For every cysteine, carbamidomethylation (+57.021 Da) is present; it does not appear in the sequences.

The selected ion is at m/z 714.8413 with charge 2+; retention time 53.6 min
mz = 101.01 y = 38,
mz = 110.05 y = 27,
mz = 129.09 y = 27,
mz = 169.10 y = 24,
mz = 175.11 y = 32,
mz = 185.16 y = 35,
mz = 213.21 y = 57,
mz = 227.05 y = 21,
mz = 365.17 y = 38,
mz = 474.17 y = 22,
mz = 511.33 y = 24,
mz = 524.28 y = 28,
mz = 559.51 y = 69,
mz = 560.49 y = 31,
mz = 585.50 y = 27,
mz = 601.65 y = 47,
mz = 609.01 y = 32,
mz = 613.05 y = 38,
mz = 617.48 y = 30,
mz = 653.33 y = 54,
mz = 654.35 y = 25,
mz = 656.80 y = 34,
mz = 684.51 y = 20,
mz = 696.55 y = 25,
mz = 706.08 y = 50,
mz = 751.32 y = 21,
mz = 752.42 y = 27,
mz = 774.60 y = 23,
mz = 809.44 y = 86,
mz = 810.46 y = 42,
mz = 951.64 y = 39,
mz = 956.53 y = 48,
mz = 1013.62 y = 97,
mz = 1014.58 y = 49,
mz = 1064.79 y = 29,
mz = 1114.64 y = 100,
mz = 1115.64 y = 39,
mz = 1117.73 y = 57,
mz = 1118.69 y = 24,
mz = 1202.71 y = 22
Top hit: VSQTGFGVEFSDR
Chance of being right: 99%
Chemical formula: C62H93N17O22 | Calculated monoisotopic mass: 1427.6681 Da | Precursor mass error: -0.0 ppm | Protein match: Serine/threonine-protein phosphatase (TGME49_251850, S8GAA8) | Protein positions: 35-47 | Organism: Toxoplasma gondii | Observed mass: 1427.668 Da
Ion assignments: 169.10 = b(2)-H2O | 175.11 = y(1) | 524.28 = y(4) | 653.33 = y(5) | 654.35 = y(5) 13C | 706.08 = prec-H2O^2 | 752.42 = y(6) | 809.44 = y(7) | 810.46 = y(7) 13C | 956.53 = y(8) | 1013.62 = y(9) | 1014.58 = y(9) 13C | 1114.64 = y(10) | 1115.64 = y(10) 13C

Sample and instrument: Species of origin: Toxoplasma gondii. Cleaved with trypsin. Run on Orbitrap Eclipse. Fragment masses are of low resolution, good to about 0.5 m/z.